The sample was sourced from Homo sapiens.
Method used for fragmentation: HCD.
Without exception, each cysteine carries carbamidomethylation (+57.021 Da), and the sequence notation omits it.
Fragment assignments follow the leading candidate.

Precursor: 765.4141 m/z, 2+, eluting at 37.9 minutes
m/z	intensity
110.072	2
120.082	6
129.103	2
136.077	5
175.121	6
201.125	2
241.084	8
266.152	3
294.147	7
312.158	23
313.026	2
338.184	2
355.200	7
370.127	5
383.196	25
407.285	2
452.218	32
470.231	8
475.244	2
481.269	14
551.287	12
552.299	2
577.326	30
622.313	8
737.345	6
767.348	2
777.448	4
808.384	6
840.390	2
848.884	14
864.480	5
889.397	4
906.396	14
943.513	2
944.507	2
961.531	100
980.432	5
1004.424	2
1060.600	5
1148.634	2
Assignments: y(1) at 175.121, y(5) at 577.326, y(7) at 777.448, y(8) at 864.480, y(9) at 961.531, y(9)^2+ at 481.269, y(10) at 1060.600, b(3) at 312.158, b(4) at 383.196, b(5) at 470.231, y(9)-H2O at 943.513, y(9)-NH3 at 944.507, b(3)-H2O at 294.147, b(5)-H2O at 452.218, b(6)-H2O at 551.287, a(4) at 355.200, int. SL at 201.125, immonium H at 110.072
Rank 1: (pyro)-QSLASVPSSLPPHAR
Estimated probability: 99%
Other possibilities: nothing close
Modified residues: cyclisation to pyroglutamate on the N-terminus | Chemical formula: C67H108N20O21 | Theoretical neutral mass: 1528.7998 Da | Error: +9.1 ppm | Cleavages seen: 8 of 14 | From protein: Transforming growth factor beta activator LRRC33 (NRROS, Q86YC3) | Protein positions: 46-60 | Organism: Homo sapiens